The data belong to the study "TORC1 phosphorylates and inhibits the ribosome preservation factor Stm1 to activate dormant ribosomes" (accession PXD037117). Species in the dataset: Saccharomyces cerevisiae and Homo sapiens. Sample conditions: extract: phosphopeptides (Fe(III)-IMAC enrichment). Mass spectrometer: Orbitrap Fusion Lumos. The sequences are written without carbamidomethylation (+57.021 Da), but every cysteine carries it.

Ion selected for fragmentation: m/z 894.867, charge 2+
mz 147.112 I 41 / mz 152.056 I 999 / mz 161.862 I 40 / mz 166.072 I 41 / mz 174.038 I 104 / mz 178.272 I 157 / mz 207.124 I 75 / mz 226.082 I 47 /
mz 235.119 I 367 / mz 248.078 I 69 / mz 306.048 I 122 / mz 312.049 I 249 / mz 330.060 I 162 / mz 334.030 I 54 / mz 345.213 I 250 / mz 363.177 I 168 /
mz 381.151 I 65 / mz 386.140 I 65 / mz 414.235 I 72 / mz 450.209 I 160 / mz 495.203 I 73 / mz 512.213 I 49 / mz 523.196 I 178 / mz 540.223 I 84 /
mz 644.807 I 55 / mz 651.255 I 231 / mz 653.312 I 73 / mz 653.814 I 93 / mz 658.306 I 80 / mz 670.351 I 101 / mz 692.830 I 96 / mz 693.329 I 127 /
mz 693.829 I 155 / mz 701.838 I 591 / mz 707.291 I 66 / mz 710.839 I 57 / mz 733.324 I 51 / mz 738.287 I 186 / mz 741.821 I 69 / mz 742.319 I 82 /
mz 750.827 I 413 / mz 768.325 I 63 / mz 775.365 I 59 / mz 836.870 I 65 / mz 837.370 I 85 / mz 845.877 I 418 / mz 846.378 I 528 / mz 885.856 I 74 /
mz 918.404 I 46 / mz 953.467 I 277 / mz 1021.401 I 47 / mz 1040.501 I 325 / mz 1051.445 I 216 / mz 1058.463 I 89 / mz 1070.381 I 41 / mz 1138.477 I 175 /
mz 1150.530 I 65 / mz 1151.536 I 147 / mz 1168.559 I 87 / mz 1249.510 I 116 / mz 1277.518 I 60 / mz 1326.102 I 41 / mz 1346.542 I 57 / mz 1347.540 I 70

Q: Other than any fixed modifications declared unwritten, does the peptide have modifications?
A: Yes, specifically acetylation on the N-terminus and phosphorylation on S13.

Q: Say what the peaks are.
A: 147.112 is y1, 345.213 is y3, 512.213 is y4, 768.325 is y7, 1051.445 is y10, 1138.477 is y11, 750.827 is y14 2+, 386.140 is b3, 523.196 is b4, 651.255 is b5, 738.287 is b6, 1021.401 is b9, 1277.518 is b12, 414.235 is y4-H3PO4, 670.351 is y7-H3PO4, 953.467 is y10-H3PO4, 1040.501 is y11-H3PO4, 1168.559 is y12-H3PO4, 1249.510 is y12-NH3, 653.312 is y13-H3PO4 2+, 701.838 is y14-H3PO4 2+, 741.821 is y14-H2O 2+, 742.319 is y14-NH3 2+, 1346.542 is b13-H3PO4, 495.203 is a4, 845.877 is precursor-H3PO4 2+, 885.856 is precursor-H2O 2+, 207.124 is int(PH-CO), 235.119 is int(PH), 363.177 is int(PHQ), 450.209 is int(PHQS), 653.814 is y13-H3PO4 2+ 13C, 846.378 is precursor-H3PO4 2+ 13C, 1347.540 is b13-H3PO4 13C

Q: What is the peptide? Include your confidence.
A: (+42.01)-MDPHQSPADNAAS(+79.97)PTK 95%

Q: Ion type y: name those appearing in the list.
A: y1, y3, y4, y7, y10, y11 and y14.

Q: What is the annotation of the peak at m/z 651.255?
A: What appears at m/z 651.255 is b5, namely the first 5 residues (MDPHQ), charge 1+.

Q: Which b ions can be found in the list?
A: b3, b4, b5, b6, b9 and b12.